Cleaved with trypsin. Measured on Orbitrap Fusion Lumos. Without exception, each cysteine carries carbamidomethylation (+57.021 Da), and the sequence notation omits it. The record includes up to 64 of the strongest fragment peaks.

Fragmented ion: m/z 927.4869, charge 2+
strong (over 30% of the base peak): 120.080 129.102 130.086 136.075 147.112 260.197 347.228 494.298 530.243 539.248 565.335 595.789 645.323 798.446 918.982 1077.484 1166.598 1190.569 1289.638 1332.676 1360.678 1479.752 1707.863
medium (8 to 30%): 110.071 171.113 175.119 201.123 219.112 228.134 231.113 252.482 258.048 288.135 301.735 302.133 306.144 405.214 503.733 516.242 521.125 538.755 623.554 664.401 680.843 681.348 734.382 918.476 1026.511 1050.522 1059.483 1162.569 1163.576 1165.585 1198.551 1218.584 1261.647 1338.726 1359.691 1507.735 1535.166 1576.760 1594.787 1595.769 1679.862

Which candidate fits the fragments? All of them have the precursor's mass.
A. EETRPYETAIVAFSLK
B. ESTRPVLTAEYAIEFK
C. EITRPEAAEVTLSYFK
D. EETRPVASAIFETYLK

Candidate A, EETRPYETAIVAFSLK. Matched b and y ions per candidate: 21 for A, 2 for B, 2 for C and 7 for D.

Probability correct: 99%
Peaks accounted for: [(147.112, "y1"), (260.197, "y2"), (347.228, "y3"), (494.298, "y4"), (565.335, "y5"), (664.401, "y6"), (1338.726, "y12"), (798.446, "y14^2+"), (516.242, "b4"), (503.733, "b8^2+"), (1077.484, "b9"), (539.248, "b9^2+"), (1190.569, "b10"), (595.789, "b10^2+"), (1289.638, "b11"), (645.323, "b11^2+"), (1360.678, "b12"), (680.843, "b12^2+"), (1507.735, "b13"), (1594.787, "b14"), (1707.863, "b15"), (129.102, "y1-H2O"), (130.086, "y1-NH3"), (1059.483, "b9-H2O"), (530.243, "b9-H2O^2+"), (1576.760, "b14-H2O"), (1162.569, "a10"), (1261.647, "a11"), (1332.676, "a12"), (1479.752, "a13"), (1679.862, "a15"), (918.476, "precursor-H2O^2+"), (918.982, "precursor-NH3^2+"), (171.113, "internal-VA"), (201.123, "internal-SL"), (219.112, "internal-AF"), (288.135, "internal-AFS-H2O"), (302.133, "internal-ETA"), (306.144, "internal-AFS"), (405.214, "internal-VAFS"), (120.080, "imm(F)"), (136.075, "imm(Y)"), (681.348, "b12^2+ isotope"), (1163.576, "a10 isotope")]